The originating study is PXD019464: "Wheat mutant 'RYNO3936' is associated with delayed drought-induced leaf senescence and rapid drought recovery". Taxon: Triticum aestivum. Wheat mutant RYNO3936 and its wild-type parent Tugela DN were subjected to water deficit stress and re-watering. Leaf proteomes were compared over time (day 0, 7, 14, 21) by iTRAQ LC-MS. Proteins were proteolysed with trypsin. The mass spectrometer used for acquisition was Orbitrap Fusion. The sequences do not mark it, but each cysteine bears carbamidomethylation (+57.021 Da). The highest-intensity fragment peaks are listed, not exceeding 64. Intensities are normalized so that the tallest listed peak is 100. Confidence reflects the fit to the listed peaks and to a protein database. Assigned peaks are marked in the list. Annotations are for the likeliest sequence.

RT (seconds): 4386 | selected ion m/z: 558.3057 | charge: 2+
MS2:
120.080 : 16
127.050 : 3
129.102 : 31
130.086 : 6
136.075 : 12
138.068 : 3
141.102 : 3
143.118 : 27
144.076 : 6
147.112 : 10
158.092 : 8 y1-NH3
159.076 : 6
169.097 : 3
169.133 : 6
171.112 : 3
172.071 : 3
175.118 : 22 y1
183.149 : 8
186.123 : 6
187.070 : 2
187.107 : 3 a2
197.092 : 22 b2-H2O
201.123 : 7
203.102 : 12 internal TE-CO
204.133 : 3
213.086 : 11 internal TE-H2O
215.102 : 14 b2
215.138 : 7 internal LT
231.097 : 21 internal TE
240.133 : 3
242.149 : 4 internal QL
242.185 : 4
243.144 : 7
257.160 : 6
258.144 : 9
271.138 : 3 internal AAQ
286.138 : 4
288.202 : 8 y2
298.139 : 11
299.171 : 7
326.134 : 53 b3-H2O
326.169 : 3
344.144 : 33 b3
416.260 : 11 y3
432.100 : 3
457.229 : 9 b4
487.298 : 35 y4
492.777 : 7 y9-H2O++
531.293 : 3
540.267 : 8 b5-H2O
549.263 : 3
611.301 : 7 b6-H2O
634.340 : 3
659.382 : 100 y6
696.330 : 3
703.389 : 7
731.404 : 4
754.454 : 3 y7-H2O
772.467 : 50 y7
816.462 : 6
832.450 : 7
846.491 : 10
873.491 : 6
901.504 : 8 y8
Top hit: (+42.01)-ATELTAAQLR
P(correct): 99%
Chemical formula: C47H82N14O17
Monoisotopic mass: 1114.5982 Da
Explained intensity: 63%
Neutral mass: 1114.597 Da